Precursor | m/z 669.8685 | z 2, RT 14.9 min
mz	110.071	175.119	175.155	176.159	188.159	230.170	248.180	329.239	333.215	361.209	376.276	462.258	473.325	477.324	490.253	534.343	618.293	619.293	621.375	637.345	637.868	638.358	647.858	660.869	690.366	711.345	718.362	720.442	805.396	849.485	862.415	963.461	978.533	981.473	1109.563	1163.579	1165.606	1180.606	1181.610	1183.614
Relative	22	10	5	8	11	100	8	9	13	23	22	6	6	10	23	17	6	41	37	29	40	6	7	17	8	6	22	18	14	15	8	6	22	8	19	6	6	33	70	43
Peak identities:
intact tag	230.170
a1	333.215
b1	361.209
y1	376.276
a2	462.258
y2	477.324
b2	490.253
y3	534.343
b3	619.293
y4	621.375
prec-H2O²⁺	660.869
a4	690.366
b4	718.362
y5	720.442
b5	805.396
y6	849.485
b6	862.415
b7	963.461
y7	978.533
Matches:
* (+229.16)-MEEVSGTK(+229.16) (confidence 99%)
Mods: a TMT 6/10/11-plex tag on the N-terminus and a TMT 6/10/11-plex tag on K8 | Formula: C51[13C]8H101N11[15N]2O19S | Theoretical neutral mass: 1337.7266 Da | Precursor mass error: -3.1 ppm | Share of listed intensity explained: 54% | Bond coverage: 7 of 7 | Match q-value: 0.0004

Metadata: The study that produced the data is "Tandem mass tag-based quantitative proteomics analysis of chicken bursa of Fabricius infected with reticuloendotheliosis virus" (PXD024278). Organism of origin: Gallus gallus. Recorded for this sample: strain: specific-pathogen-free chicken; material: bursa of Fabricius; fraction: 5. Proteolytic enzyme: trypsin. Acquisition details: instrument Q Exactive Plus, fragmentation HCD.